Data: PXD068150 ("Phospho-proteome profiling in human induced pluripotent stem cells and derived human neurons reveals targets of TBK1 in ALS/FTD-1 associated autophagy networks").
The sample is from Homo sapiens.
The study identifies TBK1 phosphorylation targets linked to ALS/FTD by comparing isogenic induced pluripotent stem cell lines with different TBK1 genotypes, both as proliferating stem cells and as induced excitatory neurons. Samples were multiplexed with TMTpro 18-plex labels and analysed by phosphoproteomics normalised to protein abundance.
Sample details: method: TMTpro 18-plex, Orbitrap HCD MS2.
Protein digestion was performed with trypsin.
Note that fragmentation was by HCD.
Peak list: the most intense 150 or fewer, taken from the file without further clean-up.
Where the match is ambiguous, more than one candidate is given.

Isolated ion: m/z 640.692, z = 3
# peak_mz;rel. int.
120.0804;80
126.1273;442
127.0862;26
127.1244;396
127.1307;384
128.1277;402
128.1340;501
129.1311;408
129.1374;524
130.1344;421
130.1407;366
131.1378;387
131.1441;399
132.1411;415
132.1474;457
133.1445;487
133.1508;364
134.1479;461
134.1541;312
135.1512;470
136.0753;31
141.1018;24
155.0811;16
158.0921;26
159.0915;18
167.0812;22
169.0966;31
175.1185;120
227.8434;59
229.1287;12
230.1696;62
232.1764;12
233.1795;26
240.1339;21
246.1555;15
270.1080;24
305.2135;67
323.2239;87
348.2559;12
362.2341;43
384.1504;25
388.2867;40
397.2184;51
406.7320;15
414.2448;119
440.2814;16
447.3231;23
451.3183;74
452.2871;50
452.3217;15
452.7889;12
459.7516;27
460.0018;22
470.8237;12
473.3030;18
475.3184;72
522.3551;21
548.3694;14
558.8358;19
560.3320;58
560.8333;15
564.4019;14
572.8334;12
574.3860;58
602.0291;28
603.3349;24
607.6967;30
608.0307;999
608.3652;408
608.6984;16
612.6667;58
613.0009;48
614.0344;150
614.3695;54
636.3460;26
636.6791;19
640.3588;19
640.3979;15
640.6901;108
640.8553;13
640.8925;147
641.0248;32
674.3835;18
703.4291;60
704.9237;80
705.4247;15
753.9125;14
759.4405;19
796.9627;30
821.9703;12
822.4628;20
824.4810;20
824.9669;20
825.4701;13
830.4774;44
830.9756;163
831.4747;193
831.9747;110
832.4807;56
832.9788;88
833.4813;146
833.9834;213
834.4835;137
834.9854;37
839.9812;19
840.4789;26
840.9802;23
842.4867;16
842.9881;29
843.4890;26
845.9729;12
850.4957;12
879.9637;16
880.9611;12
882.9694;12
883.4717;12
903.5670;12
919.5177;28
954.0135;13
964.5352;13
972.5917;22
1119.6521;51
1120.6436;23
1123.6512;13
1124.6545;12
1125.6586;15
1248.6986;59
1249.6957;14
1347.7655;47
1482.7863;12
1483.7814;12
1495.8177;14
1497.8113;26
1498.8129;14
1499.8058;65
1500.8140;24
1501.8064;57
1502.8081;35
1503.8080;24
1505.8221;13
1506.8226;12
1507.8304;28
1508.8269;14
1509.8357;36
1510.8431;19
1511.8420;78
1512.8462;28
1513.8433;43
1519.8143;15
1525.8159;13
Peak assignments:
* 120.0804 = imm(F)
* 126.1273 = reporter
* 127.1244 = reporter
* 127.1307 = reporter
* 128.1277 = reporter
* 128.1340 = reporter
* 129.1311 = reporter
* 129.1374 = reporter
* 130.1344 = reporter
* 130.1407 = reporter
* 131.1378 = reporter
* 131.1441 = reporter
* 132.1411 = reporter
* 132.1474 = reporter
* 133.1445 = reporter
* 133.1508 = reporter
* 134.1479 = reporter
* 134.1541 = reporter
* 135.1512 = reporter
* 141.1018 = int(PA-CO)
* 158.0921 = y1-NH3
* 169.0966 = int(PA)
* 175.1185 = y1
* 229.1287 = y2-NH3
* 240.1339 = int(PAA)
* 246.1555 = y2
* 305.2135 = intact tag
* 362.2341 = b1
* 397.2184 = y4-NH3
* 414.2448 = y4
* 447.3231 = a2
* 452.2871 = y6++
* 452.7889 = y6++ M+1
* 475.3184 = b2
* 560.3320 = y8-H3PO4++
* 560.8333 = y8-H3PO4++ M+1
* 574.3860 = b3
* 608.0307 = p-H3PO4+++
* 608.3652 = p-H3PO4+++ M+1
* 608.6984 = p-H3PO4+++ M+2
* 640.6901 = p+++
* 641.0248 = p+++ M+1
* 674.3835 = y10-H3PO4++
* 703.4291 = b4
* 704.9237 = b8-H3PO4++
* 705.4247 = b8-H3PO4++ M+1
* 753.9125 = b8++
* 824.4810 = b11-H3PO4++
* 850.4957 = b5
* 903.5670 = y6
* 919.5177 = b6-H3PO4
* 972.5917 = y7-H3PO4
* 1119.6521 = y8-H3PO4
* 1248.6986 = y9-H3PO4
* 1249.6957 = y9-H3PO4 M+1
* 1347.7655 = y10-H3PO4
Possible sequences:
1. [TMTpro]-GIVEFS[Phospho]GK[TMTpro]PAAR 99%
Modifications: a TMTpro tag on the N-terminus, phosphorylation on S6 and a TMTpro tag on K8 | Theoretical neutral mass: 1919.0527 Da | Explained intensity: 75% | Protein's organism: Homo sapiens | Order not fixed by the main ion series: G7-K8, P9-A10